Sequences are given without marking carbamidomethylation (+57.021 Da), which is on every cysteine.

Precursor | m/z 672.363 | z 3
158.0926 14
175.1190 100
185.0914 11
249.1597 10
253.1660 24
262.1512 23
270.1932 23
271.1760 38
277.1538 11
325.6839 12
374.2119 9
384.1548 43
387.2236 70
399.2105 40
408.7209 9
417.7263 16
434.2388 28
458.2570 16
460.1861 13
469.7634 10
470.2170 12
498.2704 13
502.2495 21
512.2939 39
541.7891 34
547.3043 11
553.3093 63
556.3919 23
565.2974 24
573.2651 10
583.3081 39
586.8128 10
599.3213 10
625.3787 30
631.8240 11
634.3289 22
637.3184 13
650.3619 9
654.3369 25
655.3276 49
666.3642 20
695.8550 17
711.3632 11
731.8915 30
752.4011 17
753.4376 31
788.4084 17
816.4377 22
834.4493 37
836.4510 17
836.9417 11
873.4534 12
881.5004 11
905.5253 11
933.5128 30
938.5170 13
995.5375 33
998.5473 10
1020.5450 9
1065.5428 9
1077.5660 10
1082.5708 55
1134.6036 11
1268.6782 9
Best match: LRPGEPPSVSGGQQLLHSR (prob. 90%)
Monoisotopic mass: 2014.0708 Da
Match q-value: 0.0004
Order not shown by the fragments: L1-R2, P3-E5
Assignments:
y1+ 175.1190
y2+ 262.1512
y3+ 399.2105
y4+ 512.2939
y5+ 625.3787
y6+ 753.4376
y7+ 881.5004
y8+ 938.5170
y8++ 469.7634
y9+ 995.5375
y9++ 498.2704
y10+ 1082.5708
y10++ 541.7891
y12+ 1268.6782
y14++ 731.8915
y17++ 873.4534
b2+ 270.1932
b5+ 553.3093
b5++ 277.1538
b6+ 650.3619
b6++ 325.6839
b7++ 374.2119
b8+ 834.4493
b8++ 417.7263
b9+ 933.5128
b10+ 1020.5450
b11+ 1077.5660
b12+ 1134.6036
b13++ 631.8240
b14++ 695.8550
b15++ 752.4011
y1-NH3+ 158.0926
y10-NH3+ 1065.5428
b2-NH3+ 253.1660
b8-H2O+ 816.4377
b8-H2O++ 408.7209
b9-H2O++ 458.2570
a9+ 905.5253
p-H2O+++ 666.3642
int(PS) 185.0914

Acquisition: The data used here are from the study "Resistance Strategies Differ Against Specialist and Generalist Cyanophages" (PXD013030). Conditions of this sample: organism: Synechococcus; treatment: cyanophage infection. Digestion: trypsin. MS/MS on Q Exactive, fragmentation by HCD.